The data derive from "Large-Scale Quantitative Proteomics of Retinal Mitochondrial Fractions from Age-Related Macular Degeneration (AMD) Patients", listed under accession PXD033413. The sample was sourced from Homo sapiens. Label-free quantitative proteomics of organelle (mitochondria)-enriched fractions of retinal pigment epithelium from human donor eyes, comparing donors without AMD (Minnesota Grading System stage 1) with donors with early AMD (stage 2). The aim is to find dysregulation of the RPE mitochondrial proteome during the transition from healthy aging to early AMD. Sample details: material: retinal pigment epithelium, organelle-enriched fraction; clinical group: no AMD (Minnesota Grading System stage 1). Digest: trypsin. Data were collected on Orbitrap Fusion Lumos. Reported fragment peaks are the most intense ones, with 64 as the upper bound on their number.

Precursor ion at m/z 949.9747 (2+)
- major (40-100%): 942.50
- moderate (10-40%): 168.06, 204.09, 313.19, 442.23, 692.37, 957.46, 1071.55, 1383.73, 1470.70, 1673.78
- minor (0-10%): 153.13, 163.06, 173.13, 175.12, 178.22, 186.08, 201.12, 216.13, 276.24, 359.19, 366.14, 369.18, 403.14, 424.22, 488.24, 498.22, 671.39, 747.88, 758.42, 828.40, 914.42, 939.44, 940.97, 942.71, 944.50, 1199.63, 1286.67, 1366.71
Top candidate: LGSEEPSKEPSSPSAQLR
Confidence: 90%
Close rivals: none
Calculated mass: 1897.9381 Da; Mass error: -1.7 ppm; Backbone bonds with an ion: 8 of 17; Protein match: Rab effector MyRIP (MYRIP, Q8NFW9); Species: Homo sapiens; Stretches of unproven order: L1-E5, P10-S11, P13-L17
Assigned peaks: 175.12 y1, 671.39 y6, 758.42 y7, 942.50 y9, 1071.55 y10, 1199.63 y11, 1286.67 y12, 1383.73 y13, 692.37 y13^2, 828.40 b8, 957.46 b9, 1366.71 y13-NH3, 747.88 y14-H2O^2, 369.18 b4-H2O, 498.22 b5-H2O, 939.44 b9-H2O, 940.97 p-H2O^2, 216.13 SK internal, 313.19 PSK internal, 442.23 EPSK internal